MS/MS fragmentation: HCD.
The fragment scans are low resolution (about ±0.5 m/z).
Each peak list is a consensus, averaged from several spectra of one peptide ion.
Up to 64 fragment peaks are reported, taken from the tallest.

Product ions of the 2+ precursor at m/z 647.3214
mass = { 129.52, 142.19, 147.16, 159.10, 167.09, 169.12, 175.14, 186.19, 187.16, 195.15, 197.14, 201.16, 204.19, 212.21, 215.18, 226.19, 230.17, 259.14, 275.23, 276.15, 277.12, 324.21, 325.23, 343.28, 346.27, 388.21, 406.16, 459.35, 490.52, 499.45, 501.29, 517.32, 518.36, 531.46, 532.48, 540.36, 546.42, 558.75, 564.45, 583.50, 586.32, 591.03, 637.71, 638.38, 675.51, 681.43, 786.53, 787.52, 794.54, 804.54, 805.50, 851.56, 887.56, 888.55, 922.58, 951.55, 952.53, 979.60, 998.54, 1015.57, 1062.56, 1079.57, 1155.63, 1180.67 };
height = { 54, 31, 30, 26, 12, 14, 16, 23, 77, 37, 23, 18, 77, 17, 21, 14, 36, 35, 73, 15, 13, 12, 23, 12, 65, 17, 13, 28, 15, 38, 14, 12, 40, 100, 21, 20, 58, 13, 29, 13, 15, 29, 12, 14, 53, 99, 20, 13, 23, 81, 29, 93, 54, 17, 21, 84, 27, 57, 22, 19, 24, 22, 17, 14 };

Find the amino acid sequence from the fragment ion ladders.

The uncharged mass of the precursor at m/z 647.3214 (2+) is 1292.628 Da.

y series, C-terminal residue first, counted from water plus a proton (19.018):
y1 147.16: +128.14 = K/Q
y2 204.19: +57.03 = G
y3 275.23: +71.04 = A
y4 346.27: +71.04 = A
y5 459.35: +113.08 = L/I
y6 546.42: +87.07 = S
y7 675.51: +129.09 = E
y8 804.54: +129.03 = E
y9 951.55: +147.01 = a gap consistent with F, or M(+15.99)
y10 1079.57: +128.02 = K/Q
y11 1180.67: +101.10 = T
What remains between the final y ion and the whole peptide (MH+)? 112.97 = L/I

Here is the b series, read from the N-terminus and starting from a proton (1.007):
b2 215.18: +214.17 = a gap that may be D + V, or L/I + T (this step gives no order)
b3 343.28: +128.10 = K/Q

Sequence with mass gaps: LT(K/Q)<gap 147.01>EESLAAG(K/Q). Any L could be I.

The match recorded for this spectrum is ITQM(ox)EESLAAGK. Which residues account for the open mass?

- M(ox): calculated 147.035, observed 147.01
Its calculated mass is 1292.628 Da, and the precursor gives 1292.628.

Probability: 0.99
Peak annotations:
147.16 → y(1)
186.19 → y(2)-H2O
187.16 → a(2)
197.14 → b(2)-H2O
204.19 → y(2)
215.18 → b(2)
275.23 → y(3)
325.23 → b(3)-H2O
343.28 → b(3)
346.27 → y(4)
459.35 → y(5)
540.36 → y(10)++
546.42 → y(6)
591.03 → y(11)++
638.38 → precursor-H2O++
675.51 → y(7)
804.54 → y(8)
805.50 → y(8) isotope
951.55 → y(9)
952.53 → y(9) isotope
1062.56 → y(10)-NH3 or a(10)
1079.57 → y(10)
1180.67 → y(11)